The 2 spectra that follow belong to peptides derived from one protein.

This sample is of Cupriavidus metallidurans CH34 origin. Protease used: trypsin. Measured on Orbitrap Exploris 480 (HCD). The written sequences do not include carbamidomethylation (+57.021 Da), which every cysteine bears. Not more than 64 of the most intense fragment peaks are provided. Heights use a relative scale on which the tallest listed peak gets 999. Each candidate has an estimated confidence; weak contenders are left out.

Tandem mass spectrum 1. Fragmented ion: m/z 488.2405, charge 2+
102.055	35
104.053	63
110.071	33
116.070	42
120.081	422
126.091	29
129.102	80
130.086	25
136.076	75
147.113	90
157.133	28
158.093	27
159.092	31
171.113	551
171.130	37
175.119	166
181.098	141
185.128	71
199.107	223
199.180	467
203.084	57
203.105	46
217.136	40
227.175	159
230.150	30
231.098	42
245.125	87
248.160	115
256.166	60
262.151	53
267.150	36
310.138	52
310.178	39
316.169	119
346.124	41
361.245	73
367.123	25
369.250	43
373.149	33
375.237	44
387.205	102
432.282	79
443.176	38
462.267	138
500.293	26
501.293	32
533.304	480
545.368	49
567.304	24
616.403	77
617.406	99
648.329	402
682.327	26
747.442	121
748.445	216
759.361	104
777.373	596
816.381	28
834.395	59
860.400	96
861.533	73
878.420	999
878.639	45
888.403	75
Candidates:
1) PTEDASLSR (99%)
Peak assignments: 102.055 (imm. E), 158.093 (y1-NH3), 171.113 (a2), 175.119 (y1), 181.098 (b2-H2O), 199.107 (b2), 231.098 (internal TE), 245.125 (y2-NH3), 262.151 (y2), 310.138 (b3-H2O), 346.124 (internal TED), 375.237 (y3), 443.176 (b4), 462.267 (y4), 533.304 (y5), 648.329 (y6), 759.361 (y7-H2O), 777.373 (y7), 878.420 (y8)

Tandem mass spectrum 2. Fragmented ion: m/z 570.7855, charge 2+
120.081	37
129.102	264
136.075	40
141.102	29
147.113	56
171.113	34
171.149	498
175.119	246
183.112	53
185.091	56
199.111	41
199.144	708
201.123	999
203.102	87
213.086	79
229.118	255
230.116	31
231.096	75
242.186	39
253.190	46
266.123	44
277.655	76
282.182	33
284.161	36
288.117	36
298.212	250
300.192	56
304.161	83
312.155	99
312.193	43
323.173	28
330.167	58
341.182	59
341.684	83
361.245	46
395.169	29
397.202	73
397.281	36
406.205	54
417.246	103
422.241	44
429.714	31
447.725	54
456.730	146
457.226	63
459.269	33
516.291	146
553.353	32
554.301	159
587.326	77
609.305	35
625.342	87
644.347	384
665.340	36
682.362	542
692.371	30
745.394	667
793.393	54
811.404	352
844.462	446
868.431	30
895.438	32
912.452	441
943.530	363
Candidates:
1) DLTEGAHIER (99%)
Peak assignments: 175.119 (y1), 201.123 (a2), 203.102 (internal TE-CO), 213.086 (internal TE-H2O), 229.118 (b2), 231.096 (internal TE), 266.123 (internal GAH), 288.117 (internal TEG), 304.161 (y2), 312.155 (b3-H2O), 330.167 (b3), 341.684 (y6^2), 395.169 (internal EGAH), 397.202 (y7-H2O^2), 406.205 (y7^2), 417.246 (y3), 447.725 (y8-H2O^2), 456.730 (y8^2), 554.301 (y4), 625.342 (y5), 665.340 (y6-NH3), 682.362 (y6), 793.393 (y7-H2O), 811.404 (y7), 912.452 (y8)

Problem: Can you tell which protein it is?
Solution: Acetolactate synthase small subunit (ilvH, Q1LPX8).

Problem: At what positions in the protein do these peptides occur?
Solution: PTEDASLSR (37-45), DLTEGAHIER (75-84).

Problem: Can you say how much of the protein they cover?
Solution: Coverage: 19 of 163 residues, 12%.